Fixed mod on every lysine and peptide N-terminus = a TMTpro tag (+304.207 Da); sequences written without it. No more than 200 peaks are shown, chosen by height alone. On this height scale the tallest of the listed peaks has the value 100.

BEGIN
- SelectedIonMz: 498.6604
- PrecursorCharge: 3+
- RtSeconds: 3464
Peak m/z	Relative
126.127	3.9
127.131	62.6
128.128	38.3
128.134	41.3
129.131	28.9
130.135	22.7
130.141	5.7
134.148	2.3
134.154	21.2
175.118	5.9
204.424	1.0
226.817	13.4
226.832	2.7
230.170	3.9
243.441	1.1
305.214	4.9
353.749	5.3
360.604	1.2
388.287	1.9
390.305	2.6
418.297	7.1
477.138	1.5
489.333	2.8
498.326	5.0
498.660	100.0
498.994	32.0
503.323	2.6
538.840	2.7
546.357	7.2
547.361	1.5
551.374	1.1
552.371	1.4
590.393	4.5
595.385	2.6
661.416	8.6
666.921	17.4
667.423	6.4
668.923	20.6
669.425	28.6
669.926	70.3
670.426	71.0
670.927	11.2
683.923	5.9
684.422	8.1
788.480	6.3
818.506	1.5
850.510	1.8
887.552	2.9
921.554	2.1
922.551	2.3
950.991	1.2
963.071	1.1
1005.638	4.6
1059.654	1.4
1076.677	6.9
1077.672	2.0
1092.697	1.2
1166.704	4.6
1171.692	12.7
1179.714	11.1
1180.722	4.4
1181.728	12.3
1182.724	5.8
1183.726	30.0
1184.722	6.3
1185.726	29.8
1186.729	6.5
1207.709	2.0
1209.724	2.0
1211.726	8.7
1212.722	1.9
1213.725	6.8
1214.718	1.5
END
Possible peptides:
* IAGLEVKR 0.90
Modified residues: only the fixed ones
Formula: C55[13C]14H122N14[15N]4O17
Precursor error: +0.5 ppm
Protein: Chaperone protein DnaK (dnaK, Q6MNF8)
Location: 157-164
Residues the ladder does not order: L4-E5
Fragment assignments:
- 126.127: tag reporter
- 127.131: tag reporter
- 128.128: tag reporter
- 128.134: tag reporter
- 129.131: tag reporter
- 130.135: tag reporter
- 130.141: tag reporter
- 134.148: tag reporter
- 134.154: tag reporter
- 175.118: y1
- 305.214: intact tag
- 353.749: y3(2+)
- 390.305: a1
- 418.297: b1
- 489.333: b2
- 498.660: p(3+)
- 498.994: p(3+) isotope
- 503.323: y6(2+)
- 538.840: y7(2+)
- 546.357: b3
- 547.361: b3 isotope
- 590.393: y2-NH3
- 788.480: b5
- 818.506: y4-NH3
- 887.552: b6
- 1005.638: y6
- 1059.654: y7-NH3
- 1076.677: y7
- 1077.672: y7 isotope

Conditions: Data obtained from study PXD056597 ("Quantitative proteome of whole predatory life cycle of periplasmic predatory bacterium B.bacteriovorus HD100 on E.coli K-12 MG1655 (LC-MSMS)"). The sample originates from Bdellovibrio bacteriovorus HD100. Conditions of this sample: strain: HD100 and K-12 MG1655; material: cell pellet; genotype: wild type; medium: Ca/HEPES buffer. Digestion: trypsin. These spectra were measured on Orbitrap Fusion Lumos.